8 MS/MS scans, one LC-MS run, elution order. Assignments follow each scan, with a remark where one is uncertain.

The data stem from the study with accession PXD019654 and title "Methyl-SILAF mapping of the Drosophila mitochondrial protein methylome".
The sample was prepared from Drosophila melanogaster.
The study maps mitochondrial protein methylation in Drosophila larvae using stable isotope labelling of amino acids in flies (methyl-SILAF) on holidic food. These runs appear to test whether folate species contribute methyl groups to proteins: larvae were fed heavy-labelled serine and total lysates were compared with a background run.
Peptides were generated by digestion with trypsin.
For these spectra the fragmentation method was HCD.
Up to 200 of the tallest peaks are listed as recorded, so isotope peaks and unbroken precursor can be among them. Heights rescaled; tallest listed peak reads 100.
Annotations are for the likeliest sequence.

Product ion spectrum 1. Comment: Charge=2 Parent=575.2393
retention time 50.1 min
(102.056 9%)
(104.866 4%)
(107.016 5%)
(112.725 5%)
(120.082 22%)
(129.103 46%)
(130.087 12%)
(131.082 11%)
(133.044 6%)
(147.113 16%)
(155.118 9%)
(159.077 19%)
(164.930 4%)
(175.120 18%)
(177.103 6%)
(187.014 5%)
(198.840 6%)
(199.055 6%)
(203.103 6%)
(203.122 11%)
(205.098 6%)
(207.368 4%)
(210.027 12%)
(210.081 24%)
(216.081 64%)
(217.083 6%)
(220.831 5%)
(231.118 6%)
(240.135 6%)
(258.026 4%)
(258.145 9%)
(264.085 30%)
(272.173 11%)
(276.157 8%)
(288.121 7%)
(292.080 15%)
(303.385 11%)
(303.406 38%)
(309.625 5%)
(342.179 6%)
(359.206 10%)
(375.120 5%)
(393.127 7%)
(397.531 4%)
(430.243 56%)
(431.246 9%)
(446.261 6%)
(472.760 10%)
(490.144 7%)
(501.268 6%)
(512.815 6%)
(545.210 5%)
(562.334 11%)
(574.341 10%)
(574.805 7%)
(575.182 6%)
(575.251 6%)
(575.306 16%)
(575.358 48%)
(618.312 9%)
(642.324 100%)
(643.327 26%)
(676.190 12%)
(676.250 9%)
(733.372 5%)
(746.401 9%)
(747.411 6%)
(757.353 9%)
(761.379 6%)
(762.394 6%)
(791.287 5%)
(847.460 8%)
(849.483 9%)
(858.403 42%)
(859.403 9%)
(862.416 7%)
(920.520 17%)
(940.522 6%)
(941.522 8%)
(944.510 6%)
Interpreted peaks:
y(1) 175.120
y(3) 359.206
y(4) 430.243
y(6) 642.324
y(7) 757.353
y(8) 858.403
b(2) 292.080
b(3) 393.127
y(3)-17 342.179
b(3)-18 375.120
b(4)-18 490.144
a(1) 133.044
a(2) 264.085
y(4) isotope 431.246
y(6) isotope 643.327
y(8) isotope 859.403
Rank 1: C[+57.0215]MTDPDAPSR
Estimated confidence: very high, 99%
Bonds covered: 6 of 9 | Protein match: GH25425p (Dmel\CG6180, Q9VK60) | Species: Drosophila melanogaster | Specificity: one end was not made by the enzyme | Stretches of unproven order: C1-M2, P5-D6, P8-S9

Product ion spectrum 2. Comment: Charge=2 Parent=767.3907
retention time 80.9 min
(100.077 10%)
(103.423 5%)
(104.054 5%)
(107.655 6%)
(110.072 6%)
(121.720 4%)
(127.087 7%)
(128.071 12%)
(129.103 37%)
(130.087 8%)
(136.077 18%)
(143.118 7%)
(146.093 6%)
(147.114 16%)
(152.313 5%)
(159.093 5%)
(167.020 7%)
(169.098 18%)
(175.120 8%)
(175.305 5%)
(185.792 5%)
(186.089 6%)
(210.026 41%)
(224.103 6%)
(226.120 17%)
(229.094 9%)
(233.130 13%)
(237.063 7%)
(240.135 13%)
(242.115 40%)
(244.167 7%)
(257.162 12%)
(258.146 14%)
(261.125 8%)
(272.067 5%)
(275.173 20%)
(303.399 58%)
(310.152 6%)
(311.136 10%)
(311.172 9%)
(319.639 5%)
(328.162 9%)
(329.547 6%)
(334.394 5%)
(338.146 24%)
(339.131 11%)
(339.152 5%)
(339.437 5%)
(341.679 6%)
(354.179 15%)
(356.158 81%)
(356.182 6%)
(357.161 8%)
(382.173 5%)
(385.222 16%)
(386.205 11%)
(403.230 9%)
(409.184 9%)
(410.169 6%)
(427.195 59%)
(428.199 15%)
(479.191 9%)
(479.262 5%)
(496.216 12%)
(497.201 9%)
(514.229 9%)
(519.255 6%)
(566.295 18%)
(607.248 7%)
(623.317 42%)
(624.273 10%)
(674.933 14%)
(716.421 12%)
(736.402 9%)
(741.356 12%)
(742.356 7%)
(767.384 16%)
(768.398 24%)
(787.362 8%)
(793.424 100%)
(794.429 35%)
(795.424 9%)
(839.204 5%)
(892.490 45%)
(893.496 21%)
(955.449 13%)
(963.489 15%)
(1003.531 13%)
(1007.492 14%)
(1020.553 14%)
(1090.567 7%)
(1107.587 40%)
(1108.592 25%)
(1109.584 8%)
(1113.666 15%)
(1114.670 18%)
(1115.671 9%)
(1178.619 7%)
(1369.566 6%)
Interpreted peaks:
y(1) 147.114
y(2) 275.173
y(3) 403.230
y(4) 566.295
y(5) 623.317
y(6) 736.402
y(7) 793.424
y(8) 892.490
y(9) 1020.553
y(10) 1107.587
y(11) 1178.619
b(1) 128.071
b(2) 242.115
b(3) 356.158
b(4) 427.195
b(5) 514.229
b(7) 741.356
y(1)-18 129.103
y(1)-17 130.087
y(2)-18 257.162
y(2)-17 258.146
y(3)-18 385.222
y(3)-17 386.205
y(9)-17 1003.531
y(10)-17 1090.567
b(2)-18 224.103
b(3)-18 338.146
b(3)-17 339.131
b(4)-18 409.184
b(4)-17 410.169
b(5)-18 496.216
b(5)-17 497.201
b(6)-18 624.273
a(1) 100.077
a(3) 328.162
internal NA 186.089
internal NN 229.094
immonium Y 136.077
b(3)-18 isotope 339.152
b(3) isotope 357.161
b(4) isotope 428.199
b(7) isotope 742.356
y(7) isotope 794.429
y(8) isotope 893.496
y(10) isotope 1108.592
Rank 1: [+27.9949]-VNNASQVGLGYQQK
Estimated confidence: moderate, 70%
Alternative assignments: none of these, very low, 30%

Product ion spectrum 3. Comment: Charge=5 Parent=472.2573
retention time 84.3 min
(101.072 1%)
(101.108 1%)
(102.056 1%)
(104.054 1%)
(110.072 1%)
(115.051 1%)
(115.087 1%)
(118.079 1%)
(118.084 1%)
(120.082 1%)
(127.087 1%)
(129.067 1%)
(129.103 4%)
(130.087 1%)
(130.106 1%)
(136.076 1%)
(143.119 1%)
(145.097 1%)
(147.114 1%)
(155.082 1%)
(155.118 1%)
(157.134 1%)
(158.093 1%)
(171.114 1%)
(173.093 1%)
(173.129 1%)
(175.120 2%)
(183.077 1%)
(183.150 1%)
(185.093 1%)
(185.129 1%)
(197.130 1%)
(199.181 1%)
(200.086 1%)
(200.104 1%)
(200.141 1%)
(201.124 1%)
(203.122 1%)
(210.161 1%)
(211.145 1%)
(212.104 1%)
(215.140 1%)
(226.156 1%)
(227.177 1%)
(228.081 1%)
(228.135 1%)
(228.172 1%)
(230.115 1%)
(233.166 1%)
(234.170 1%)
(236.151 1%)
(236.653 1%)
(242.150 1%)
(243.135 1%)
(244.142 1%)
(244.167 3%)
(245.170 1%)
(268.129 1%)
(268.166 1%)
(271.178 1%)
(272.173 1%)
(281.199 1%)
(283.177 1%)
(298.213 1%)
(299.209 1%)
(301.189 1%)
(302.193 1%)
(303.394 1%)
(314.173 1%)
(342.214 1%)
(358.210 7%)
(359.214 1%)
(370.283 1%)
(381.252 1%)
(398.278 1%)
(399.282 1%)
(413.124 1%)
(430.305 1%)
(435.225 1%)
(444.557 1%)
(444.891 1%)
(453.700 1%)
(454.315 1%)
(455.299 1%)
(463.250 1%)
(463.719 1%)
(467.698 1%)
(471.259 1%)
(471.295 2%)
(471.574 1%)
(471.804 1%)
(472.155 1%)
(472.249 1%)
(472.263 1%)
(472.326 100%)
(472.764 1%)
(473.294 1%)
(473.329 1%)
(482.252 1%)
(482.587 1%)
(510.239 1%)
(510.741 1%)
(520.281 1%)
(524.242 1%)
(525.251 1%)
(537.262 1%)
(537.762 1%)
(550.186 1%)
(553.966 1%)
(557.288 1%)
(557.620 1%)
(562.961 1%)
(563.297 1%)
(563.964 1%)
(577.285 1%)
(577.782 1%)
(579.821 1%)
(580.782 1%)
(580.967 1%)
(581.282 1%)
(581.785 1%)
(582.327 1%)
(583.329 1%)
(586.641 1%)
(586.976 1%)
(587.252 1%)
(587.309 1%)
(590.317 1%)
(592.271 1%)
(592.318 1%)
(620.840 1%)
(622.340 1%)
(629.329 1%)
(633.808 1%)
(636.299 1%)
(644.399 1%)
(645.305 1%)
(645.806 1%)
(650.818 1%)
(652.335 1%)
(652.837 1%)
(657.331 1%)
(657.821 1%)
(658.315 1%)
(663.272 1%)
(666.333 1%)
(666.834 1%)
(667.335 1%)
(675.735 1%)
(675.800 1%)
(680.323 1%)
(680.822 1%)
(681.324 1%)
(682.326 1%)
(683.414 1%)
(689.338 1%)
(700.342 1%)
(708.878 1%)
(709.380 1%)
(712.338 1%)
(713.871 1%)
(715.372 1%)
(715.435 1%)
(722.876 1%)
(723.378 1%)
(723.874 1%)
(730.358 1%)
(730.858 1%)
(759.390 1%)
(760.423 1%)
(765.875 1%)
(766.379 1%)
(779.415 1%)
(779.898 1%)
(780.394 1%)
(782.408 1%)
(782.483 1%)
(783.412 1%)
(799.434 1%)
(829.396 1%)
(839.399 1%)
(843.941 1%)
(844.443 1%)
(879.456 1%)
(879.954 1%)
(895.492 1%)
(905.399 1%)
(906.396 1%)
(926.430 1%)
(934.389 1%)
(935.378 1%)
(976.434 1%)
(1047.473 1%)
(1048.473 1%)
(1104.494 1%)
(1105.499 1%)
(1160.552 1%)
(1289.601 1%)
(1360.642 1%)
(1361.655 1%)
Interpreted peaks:
y(1) 147.114
y(2) 244.167
y(3) 301.189
y(4) 358.210
y(5)^2+ 236.151
y(8) 799.434
b(2) 228.172
b(3) 299.209
b(4) 398.278
b(7) 683.414
b(8) 782.483
b(12)^2+ 666.333
b(12)^3+ 444.557
b(13)^2+ 722.876
b(13)^3+ 482.252
b(14)^2+ 779.415
b(15)^2+ 843.941
b(15)^3+ 562.961
b(16)^2+ 879.456
b(16)^3+ 586.641
b(17)^3+ 629.329
y(1)-18 129.103
y(1)-17 130.087
y(2)-18 226.156
y(3)-18 283.177
y(6)-17 582.327
y(8)-17 782.408
y(9)-17 895.492
b(2)-18 210.161
b(2)-17 211.145
b(3)-18 281.199
b(4)-17 381.252
b(12)-18^2+ 657.331
b(12)-17^2+ 657.821
b(13)-18^2+ 713.871
a(1) 101.108
a(4) 370.283
internal GG 115.051
internal GP-28 127.087
internal VA-28 143.119
internal GP 155.082
internal VA 171.114
internal TV-28 173.129
internal PS 185.093
internal VP 197.130
internal LI-28 199.181
internal AQ 200.104
internal TV 201.124
internal GGP 212.104
internal IE-28 215.140
internal LI 227.177
internal IGG 228.135
internal QI 242.150
internal IE 243.135
internal AVP 268.166
internal IEA 314.173
internal HC[+57.0215]D 413.124
internal HC[+57.0215]DH 550.186
immonium Q 101.072
immonium E 102.056
immonium H 110.072
y(1)-18 isotope 130.106
y(2) isotope 245.170
y(3) isotope 302.193
y(4) isotope 359.214
b(4) isotope 399.282
b(12)^3+ isotope 444.891
b(13)^3+ isotope 482.587
b(15)^3+ isotope 563.297
y(6)-17 isotope 583.329
b(16)^3+ isotope 586.976
b(16)^3+ 2nd isotope 587.309
b(12)^2+ isotope 666.834
b(12)^2+ 2nd isotope 667.335
b(13)^2+ isotope 723.378
b(13)^2+ 2nd isotope 723.874
y(8)-17 isotope 783.412
b(15)^2+ isotope 844.443
b(16)^2+ isotope 879.954
Rank 1: KVAVPSTVHC[+57.0215]DHLIEAQIGGPK via the M+1 peak
Estimated confidence: very high, 98%
Bonds covered: 15 of 21 | Protein match: Aconitate hydratase, mitochondrial (mAcon1, Q9VIE8) | Species: Drosophila melanogaster | Stretches of unproven order: K1-V2, P5-T7, H9-H12

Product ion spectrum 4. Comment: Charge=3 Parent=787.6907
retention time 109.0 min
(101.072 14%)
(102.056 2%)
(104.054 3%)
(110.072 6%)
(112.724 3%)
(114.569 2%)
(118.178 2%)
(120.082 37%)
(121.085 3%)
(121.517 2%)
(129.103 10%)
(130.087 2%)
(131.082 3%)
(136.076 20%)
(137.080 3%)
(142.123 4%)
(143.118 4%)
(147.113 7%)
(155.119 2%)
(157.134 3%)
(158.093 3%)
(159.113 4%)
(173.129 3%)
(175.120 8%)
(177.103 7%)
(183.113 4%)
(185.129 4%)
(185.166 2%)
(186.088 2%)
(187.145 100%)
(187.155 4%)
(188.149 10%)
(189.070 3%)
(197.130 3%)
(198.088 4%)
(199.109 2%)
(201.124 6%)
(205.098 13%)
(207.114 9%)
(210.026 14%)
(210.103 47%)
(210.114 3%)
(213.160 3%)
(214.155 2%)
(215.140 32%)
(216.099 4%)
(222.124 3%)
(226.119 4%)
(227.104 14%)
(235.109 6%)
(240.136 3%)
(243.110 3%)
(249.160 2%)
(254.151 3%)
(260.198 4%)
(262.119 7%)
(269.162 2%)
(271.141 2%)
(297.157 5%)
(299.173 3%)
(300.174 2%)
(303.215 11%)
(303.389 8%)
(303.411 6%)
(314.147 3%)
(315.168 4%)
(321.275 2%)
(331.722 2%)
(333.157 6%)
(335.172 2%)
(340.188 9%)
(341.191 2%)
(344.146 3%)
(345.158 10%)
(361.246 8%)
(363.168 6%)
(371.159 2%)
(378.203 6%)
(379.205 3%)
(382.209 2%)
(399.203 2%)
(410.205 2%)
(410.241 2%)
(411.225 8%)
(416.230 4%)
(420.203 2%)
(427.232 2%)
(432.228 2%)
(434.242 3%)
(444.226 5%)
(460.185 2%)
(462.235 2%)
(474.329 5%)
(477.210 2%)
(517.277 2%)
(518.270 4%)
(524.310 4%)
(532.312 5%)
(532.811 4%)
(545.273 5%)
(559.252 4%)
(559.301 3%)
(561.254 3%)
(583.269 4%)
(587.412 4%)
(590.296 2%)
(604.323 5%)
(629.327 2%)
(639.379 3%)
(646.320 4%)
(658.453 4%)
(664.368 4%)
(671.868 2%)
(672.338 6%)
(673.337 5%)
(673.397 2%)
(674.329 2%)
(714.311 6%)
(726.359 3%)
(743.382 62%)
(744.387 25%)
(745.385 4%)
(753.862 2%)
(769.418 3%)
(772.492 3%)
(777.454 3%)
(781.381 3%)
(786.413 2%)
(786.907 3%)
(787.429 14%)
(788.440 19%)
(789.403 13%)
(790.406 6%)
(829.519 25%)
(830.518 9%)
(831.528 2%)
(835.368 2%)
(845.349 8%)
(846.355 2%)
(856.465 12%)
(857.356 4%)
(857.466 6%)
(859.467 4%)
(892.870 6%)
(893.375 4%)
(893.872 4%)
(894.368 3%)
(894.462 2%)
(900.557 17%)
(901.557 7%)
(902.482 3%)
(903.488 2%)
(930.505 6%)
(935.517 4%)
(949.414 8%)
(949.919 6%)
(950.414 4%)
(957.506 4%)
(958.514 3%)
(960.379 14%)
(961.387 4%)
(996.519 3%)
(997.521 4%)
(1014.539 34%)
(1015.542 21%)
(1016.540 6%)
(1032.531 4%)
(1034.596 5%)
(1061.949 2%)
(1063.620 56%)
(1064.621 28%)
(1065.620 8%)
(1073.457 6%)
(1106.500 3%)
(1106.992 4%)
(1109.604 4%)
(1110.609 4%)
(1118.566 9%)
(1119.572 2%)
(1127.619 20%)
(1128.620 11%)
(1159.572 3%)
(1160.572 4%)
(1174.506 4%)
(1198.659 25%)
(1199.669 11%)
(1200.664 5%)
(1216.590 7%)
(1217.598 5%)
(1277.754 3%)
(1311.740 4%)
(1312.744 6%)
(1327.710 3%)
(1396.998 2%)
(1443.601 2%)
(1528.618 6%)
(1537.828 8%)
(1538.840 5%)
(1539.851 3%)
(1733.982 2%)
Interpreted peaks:
y(1) 175.120
y(4) 420.203
y(5) 583.269
y(6) 714.311
y(7) 845.349
y(8) 960.379
y(9) 1073.457
y(10) 1174.506
y(1)-17 158.093
y(13)-18 1443.601
b(2)-18 240.136
immonium E 102.056
immonium M 104.054
immonium H 110.072
immonium Y 136.076
immonium Y isotope 137.080
y(7) isotope 846.355
y(8) isotope 961.387
Rank 1: KQ[+0.9840]HGATKM[+15.9949]GETTIDMMYGGMR via the M+1 peak
Estimated confidence: moderate, 70%
Alternative assignments: KQHGATKM[+15.9949]GETTIDMMYGGMR via the M+2 peak, very low, 10%; none of these, very low, 20%
The extra dalton could be deamidation or an isotope peak.

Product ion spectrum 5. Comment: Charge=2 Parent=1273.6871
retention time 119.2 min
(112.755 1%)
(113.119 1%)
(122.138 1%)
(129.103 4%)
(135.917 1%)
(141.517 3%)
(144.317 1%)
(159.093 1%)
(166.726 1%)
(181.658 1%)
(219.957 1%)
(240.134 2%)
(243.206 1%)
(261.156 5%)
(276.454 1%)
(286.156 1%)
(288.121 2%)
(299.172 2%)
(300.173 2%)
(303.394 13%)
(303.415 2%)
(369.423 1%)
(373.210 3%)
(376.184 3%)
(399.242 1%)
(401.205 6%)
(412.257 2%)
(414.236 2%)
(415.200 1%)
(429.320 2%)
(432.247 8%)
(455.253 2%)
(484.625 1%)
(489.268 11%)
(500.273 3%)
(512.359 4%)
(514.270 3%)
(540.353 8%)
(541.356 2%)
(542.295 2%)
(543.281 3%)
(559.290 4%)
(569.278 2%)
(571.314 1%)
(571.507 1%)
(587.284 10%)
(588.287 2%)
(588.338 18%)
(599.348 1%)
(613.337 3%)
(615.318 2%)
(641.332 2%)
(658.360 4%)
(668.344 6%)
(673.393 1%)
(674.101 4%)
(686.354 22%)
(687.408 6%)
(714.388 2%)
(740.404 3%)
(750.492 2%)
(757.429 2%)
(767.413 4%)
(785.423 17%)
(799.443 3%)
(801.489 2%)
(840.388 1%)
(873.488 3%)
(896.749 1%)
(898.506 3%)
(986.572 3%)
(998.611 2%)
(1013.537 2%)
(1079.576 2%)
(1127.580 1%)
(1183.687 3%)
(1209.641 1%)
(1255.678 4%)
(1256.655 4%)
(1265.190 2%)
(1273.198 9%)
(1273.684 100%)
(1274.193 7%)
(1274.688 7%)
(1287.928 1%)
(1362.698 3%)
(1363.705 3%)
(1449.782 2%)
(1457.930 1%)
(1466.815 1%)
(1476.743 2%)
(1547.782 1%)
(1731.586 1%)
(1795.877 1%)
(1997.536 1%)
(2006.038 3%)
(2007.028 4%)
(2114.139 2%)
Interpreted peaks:
y(4) 432.247
y(6) 673.393
y(7) 801.489
y(9) 1079.576
y(12) 1362.698
y(13) 1476.743
y(14) 1547.782
y(18) 2006.038
b(5) 540.353
b(7) 750.492
b(9) 998.611
b(11) 1183.687
b(14) 1466.815
b(19) 2114.139
y(1)-18 129.103
y(4)-18 414.236
y(5)-18 542.295
y(5)-17 543.281
y(8)-18 898.506
b(2)-17 240.134
b(14)-17 1449.782
a(5) 512.359
precursor^2+ 1273.198
b(5) isotope 541.356
y(12) isotope 1363.705
y(18) isotope 2007.028
Rank 1: KQGLLPLTFANPADYDKIQPTSK via the M+1 peak
Estimated confidence: high, 90%
Bonds covered: 9 of 22 | Protein match: Aconitate hydratase, mitochondrial (mAcon1, Q9VIE8) | Species: Drosophila melanogaster | Stretches of unproven order: K1-L5, P6-L7, T8-F9, P12-D14, Y15-D16, I18-Q19, P20-K23

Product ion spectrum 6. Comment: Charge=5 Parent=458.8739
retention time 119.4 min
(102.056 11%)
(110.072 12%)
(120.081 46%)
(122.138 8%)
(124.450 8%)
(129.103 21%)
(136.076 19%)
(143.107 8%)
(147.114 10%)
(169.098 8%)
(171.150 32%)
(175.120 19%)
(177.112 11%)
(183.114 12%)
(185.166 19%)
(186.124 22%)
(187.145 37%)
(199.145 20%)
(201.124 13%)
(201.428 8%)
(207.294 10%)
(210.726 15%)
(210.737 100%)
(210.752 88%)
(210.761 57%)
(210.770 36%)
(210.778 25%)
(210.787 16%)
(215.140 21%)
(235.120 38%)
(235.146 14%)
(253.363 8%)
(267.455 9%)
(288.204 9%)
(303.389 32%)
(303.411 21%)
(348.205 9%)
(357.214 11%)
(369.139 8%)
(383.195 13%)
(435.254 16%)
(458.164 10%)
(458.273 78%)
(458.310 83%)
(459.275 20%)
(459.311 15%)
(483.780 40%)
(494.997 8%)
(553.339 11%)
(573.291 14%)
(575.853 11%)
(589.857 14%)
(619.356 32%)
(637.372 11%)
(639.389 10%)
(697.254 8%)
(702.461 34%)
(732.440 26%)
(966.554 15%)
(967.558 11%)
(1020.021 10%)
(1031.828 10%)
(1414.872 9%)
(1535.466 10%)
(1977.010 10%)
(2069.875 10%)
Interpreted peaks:
y(1) 175.120
y(6) 619.356
y(7) 732.440
y(8)^2+ 435.254
y(9) 966.554
y(9)^2+ 483.780
y(11)^2+ 589.857
y(12)^2+ 639.389
b(3) 357.214
b(5)-18 553.339
immonium H 110.072
y(9) isotope 967.558
Rank 1: DKLLTLDNVVVLPHIGSATKR via the M+1 peak
Estimated confidence: high, 85%
Alternative assignments: none of these, very low, 15%
Bonds covered: 8 of 20 | Stretches of unproven order: D1-L3, L4-V9, V11-L12, G16-K20

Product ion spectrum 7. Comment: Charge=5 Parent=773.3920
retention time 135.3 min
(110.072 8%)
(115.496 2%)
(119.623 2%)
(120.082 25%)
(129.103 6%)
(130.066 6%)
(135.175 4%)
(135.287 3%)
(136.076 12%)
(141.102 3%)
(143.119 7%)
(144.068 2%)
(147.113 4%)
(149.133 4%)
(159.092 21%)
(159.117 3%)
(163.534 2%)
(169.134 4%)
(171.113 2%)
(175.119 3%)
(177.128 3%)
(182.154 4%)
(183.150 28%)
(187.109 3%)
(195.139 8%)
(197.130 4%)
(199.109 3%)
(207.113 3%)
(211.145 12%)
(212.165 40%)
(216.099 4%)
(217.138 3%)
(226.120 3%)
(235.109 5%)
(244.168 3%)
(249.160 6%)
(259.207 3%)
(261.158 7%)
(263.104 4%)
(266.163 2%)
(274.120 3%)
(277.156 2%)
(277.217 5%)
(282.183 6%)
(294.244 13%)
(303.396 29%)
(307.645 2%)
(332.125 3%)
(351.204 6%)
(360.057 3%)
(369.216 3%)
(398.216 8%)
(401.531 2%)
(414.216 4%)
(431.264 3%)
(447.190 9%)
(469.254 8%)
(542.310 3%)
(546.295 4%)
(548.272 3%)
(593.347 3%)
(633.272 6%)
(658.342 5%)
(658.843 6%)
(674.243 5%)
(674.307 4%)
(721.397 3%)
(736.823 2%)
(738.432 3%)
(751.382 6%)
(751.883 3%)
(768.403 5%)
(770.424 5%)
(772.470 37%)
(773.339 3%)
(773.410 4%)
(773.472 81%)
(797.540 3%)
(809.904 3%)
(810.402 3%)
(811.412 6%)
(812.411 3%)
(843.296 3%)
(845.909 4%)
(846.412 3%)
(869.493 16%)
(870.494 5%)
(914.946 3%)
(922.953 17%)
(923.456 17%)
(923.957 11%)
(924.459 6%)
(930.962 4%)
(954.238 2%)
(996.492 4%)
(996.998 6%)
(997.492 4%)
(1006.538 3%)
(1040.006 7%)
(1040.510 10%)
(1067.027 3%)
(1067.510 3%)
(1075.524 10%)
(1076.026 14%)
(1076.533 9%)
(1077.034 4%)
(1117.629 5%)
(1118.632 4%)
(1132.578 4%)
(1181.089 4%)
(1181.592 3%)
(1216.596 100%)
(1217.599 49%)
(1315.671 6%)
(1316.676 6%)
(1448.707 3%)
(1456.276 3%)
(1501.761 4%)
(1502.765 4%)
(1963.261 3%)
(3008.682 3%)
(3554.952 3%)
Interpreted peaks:
y(1) 147.113
y(2) 261.158
y(3) 398.216
y(4) 469.254
y(7) 811.412
y(13)^2+ 809.904
y(15)^2+ 922.953
y(16)^2+ 996.492
y(17)^2+ 1040.006
y(18)^2+ 1075.524
b(2) 277.156
b(3) 414.216
b(4) 542.310
b(6) 770.424
b(7) 869.493
b(11) 1315.671
b(11)^2+ 658.342
b(12) 1501.761
b(12)^2+ 751.382
y(1)-18 129.103
a(2) 249.160
internal PIA 282.183
internal PIAS 369.216
internal PSFD 447.190
internal PSFDW 633.272
immonium H 110.072
immonium F 120.082
immonium Y 136.076
immonium W 159.092
b(11)^2+ isotope 658.843
b(12)^2+ isotope 751.883
y(13)^2+ isotope 810.402
y(7) isotope 812.411
b(7) isotope 870.494
y(15)^2+ isotope 923.456
y(15)^2+ 2nd isotope 923.957
y(15)^2+ 3rd isotope 924.459
y(16)^2+ isotope 996.998
y(16)^2+ 2nd isotope 997.492
y(17)^2+ isotope 1040.510
y(18)^2+ isotope 1076.026
y(18)^2+ 2nd isotope 1076.533
y(18)^2+ 3rd isotope 1077.034
b(11) isotope 1316.676
b(12) isotope 1502.765
Rank 1: YIHKLDVPSFDWPIASFPEYRYPLDENVAHNK via the M+2 peak
Estimated confidence: very high, 99%
Bonds covered: 17 of 31 | Stretches of unproven order: Y1-I2, L5-D6, P8-D11, P13-I14, P18-E19, Y20-D25, E26-V28

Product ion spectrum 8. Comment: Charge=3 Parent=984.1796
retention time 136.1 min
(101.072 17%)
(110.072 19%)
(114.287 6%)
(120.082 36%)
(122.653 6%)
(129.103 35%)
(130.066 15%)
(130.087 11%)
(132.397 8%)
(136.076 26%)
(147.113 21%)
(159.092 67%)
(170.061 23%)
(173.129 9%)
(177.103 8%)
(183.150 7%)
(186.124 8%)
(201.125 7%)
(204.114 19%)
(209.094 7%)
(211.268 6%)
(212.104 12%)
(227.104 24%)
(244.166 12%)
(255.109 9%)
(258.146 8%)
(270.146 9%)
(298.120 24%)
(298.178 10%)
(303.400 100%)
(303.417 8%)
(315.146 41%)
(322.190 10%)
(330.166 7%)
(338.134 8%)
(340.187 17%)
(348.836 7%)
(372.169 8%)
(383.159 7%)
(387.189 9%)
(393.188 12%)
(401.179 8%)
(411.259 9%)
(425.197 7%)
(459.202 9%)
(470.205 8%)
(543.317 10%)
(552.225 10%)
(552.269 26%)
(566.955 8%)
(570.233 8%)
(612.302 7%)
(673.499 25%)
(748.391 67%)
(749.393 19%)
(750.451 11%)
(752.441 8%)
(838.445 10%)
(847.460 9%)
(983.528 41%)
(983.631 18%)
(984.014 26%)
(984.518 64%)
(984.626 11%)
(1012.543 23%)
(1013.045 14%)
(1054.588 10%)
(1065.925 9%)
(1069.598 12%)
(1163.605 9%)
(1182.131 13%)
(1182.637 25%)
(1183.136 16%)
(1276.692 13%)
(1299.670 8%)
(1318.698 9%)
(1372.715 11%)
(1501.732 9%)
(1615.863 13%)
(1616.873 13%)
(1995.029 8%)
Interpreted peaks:
y(1) 147.113
y(4) 552.269
y(6) 748.391
y(7) 847.460
y(11) 1299.670
y(18)^2+ 1012.543
y(21)^2+ 1182.131
b(2) 315.146
b(3) 372.169
b(4) 459.202
y(1)-18 129.103
y(1)-17 130.087
y(2)-18 258.146
y(3)-18 387.189
b(2)-17 298.120
b(5)-17 570.233
internal LPS 298.178
internal PEL 340.187
internal QGSQ 401.179
internal LPSI 411.259
immonium Q 101.072
immonium H 110.072
immonium F 120.082
immonium W 159.092
y(6) isotope 749.393
y(18)^2+ isotope 1013.045
y(21)^2+ isotope 1182.637
y(21)^2+ 2nd isotope 1183.136
Rank 1: WQGSQPELPSIILNSHTDVVPVFEEK via the M+1 peak
Estimated confidence: high, 90%
Bonds covered: 10 of 25 | Stretches of unproven order: W1-Q2, P6-L8, P9-S15, H16-V19, P21-V22, F23-E25